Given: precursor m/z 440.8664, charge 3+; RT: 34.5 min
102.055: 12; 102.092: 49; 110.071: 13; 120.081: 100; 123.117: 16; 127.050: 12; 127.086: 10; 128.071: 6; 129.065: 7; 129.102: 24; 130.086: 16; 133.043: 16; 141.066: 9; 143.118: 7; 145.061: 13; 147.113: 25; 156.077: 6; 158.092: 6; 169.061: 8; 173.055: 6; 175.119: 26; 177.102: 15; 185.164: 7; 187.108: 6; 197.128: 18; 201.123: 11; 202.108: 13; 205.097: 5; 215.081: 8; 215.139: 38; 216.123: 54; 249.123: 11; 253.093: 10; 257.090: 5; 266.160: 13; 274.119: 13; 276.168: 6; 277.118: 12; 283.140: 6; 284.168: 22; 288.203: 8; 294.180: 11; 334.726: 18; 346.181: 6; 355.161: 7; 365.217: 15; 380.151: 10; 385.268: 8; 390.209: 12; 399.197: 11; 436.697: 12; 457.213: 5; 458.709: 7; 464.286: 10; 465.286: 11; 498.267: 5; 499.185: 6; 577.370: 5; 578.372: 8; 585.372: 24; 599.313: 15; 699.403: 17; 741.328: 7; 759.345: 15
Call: DGFEIC[Carbamidomethyl]TVDHK
Confidence in the match: 99%
Modifications: carbamidomethylation on C6; Chemical formula: C56H85N15O20S; Monoisotopic mass: 1319.5816 Da; Explained intensity: 34%; Bond coverage: 7 of 10; Source protein: Calcineurin-like phosphoesterase domain-containing protein (PHATRDRAFT_48680, B7G833); Measured neutral mass: 1319.577 Da; Stretches of unproven order: D1-G2, F3-I5
Labelled peaks: Imm-E 102.055 | Imm-H 110.071 | Imm-F 120.081 | y1-18 129.102 | y1-17 130.086 | Imm-C(cam) 133.043 | a2 145.061 | y1 147.113 | b2 173.055 | y2-18 266.160 | y2 284.168 | y3 399.197 | y4 498.267 | y5 599.313 | y6-18 741.328 | y6 759.345

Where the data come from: The analysed material came from Phaeodactylum tricornutum. The sample: strain: Pt1 CCMP2561; material: cells; time: 7 days. Proteins were digested with trypsin. Measured on Q Exactive HF (HCD).